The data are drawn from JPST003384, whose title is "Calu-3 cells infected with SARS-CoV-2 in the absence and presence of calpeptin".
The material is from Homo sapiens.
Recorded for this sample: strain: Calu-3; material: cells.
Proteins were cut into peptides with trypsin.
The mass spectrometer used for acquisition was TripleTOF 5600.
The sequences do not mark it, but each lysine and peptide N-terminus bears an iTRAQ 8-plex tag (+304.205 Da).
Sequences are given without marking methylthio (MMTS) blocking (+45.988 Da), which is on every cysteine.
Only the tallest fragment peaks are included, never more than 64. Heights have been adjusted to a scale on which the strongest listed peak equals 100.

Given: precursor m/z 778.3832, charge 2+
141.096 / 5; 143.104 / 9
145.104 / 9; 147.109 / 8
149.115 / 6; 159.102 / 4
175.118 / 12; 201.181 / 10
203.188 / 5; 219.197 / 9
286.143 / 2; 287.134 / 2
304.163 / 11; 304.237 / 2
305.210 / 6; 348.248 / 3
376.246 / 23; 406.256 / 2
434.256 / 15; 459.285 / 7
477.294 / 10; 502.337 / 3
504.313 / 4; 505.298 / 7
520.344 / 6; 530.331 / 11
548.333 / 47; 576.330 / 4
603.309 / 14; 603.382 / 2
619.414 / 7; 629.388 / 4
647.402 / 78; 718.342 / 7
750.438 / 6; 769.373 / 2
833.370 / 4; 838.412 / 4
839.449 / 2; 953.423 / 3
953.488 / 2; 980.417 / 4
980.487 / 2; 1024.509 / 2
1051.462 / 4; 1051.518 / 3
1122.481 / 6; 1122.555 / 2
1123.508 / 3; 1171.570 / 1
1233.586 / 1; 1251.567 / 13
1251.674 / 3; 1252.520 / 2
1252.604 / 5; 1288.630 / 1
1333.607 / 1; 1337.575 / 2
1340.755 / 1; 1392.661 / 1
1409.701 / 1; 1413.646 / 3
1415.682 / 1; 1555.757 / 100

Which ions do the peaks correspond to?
{"y1": 175.118, "internal DAV": 286.143, "y2-NH3": 287.134, "y2": 304.163, "a1": 406.256, "b1": 434.256, "a2": 477.294, "b2": 505.298, "a3": 548.333, "b3": 576.330, "y5": 603.309, "y6": 718.342, "prec-H2O++": 769.373, "y7": 833.370, "b5": 838.412, "y8": 980.417, "b7": 1024.509, "y9": 1051.462, "b9": 1252.604, "prec": 1555.757}

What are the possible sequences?
EAAFDDAVEER
Estimated probability: 99%

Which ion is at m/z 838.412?
Ion: b5. m/z: 838.412. Corresponds to the first 5 residues (EAAFD), charge 1+.